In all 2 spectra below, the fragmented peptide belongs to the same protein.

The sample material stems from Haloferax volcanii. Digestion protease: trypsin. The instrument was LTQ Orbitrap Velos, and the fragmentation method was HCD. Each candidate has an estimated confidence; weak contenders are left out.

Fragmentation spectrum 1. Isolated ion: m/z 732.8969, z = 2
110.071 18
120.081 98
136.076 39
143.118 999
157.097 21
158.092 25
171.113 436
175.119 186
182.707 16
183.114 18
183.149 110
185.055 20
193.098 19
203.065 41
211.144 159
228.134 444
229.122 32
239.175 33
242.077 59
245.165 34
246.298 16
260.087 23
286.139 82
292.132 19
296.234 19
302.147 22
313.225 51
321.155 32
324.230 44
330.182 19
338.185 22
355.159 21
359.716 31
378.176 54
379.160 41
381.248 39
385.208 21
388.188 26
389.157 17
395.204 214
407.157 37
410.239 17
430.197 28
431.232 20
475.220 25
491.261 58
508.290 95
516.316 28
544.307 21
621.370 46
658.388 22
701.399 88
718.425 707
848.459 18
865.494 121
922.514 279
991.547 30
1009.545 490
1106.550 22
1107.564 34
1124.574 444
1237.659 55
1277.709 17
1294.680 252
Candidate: AVGLDSGFPLIGYR (confidence 0.99)
Matched peaks:
* 120.08 = Imm-F
* 136.08 = Imm-Y
* 143.12 = a2
* 157.10 = int VG
* 158.09 = y1-17
* 171.11 = b2
* 175.12 = y1
* 183.15 = int PL-28
* 185.06 = int DS-18
* 203.07 = int DS
* 211.14 = int PL
* 228.13 = b3
* 242.08 = int DSG-18
* 260.09 = int DSG
* 286.14 = int GLD
* 292.13 = int SGF
* 302.15 = int GFP
* 321.16 = y2-17
* 324.23 = int PLI
* 338.19 = y2
* 378.18 = y3-17
* 381.25 = int PLIG
* 385.21 = int VGLD
* 395.20 = y3
* 407.16 = int DSGF
* 491.26 = y4-17
* 508.29 = y4
* 621.37 = y5
* 701.40 = y6-17
* 718.43 = y6
* 848.46 = y7-17
* 865.49 = y7
* 922.51 = y8
* 1009.55 = y9
* 1124.57 = y10
* 1237.66 = y11
* 1294.68 = y12

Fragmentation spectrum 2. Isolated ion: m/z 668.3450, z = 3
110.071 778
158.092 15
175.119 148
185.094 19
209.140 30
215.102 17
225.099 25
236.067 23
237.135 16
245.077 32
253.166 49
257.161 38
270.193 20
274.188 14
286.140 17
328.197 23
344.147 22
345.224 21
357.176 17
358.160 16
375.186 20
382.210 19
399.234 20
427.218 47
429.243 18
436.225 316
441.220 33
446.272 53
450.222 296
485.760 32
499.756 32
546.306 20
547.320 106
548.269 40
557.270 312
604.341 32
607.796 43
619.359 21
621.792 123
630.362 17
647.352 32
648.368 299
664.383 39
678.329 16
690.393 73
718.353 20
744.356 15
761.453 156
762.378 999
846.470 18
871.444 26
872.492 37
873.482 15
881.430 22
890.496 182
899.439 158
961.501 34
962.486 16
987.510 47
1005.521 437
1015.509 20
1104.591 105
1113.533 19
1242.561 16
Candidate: IREFTDHVDEITTTAVR (confidence 0.99)
Matched peaks:
* 110.07 = Imm-H
* 158.09 = y1-17
* 175.12 = y1
* 209.14 = int HV-28
* 215.10 = int VD
* 237.14 = int HV
* 245.08 = int DE
* 253.17 = b2-17
* 257.16 = y2-17
* 270.19 = b2
* 274.19 = y2
* 328.20 = y3-17
* 344.15 = int VDE
* 345.22 = y3
* 358.16 = int DEI
* 375.19 = int TTTA
* 382.21 = b3-17
* 399.23 = b3
* 429.24 = y4-17
* 441.22 = b7-18^2+
* 446.27 = y4
* 450.22 = b7^2+
* 499.76 = b8^2+
* 546.31 = b4
* 547.32 = y5
* 548.27 = b9-18^2+
* 557.27 = b9^2+
* 619.36 = a5
* 621.79 = b10^2+
* 630.36 = y6-18
* 647.35 = b5
* 648.37 = y6
* 678.33 = b11^2+
* 761.45 = y7
* 762.38 = b6
* 871.44 = a7
* 872.49 = y8-18
* 881.43 = b7-18
* 890.50 = y8
* 899.44 = b7
* 987.51 = y9-18
* 1005.52 = y9
* 1104.59 = y10
* 1113.53 = b9

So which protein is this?
AbrB/MazE/SpoVT family DNA-binding domain-containing protein (FQA18_03420, A0A558GDY4).

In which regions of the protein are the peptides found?
AVGLDSGFPLIGYR (198-211), IREFTDHVDEITTTAVR (249-265).

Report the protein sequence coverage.
9% of the sequence (31 out of 343 residues).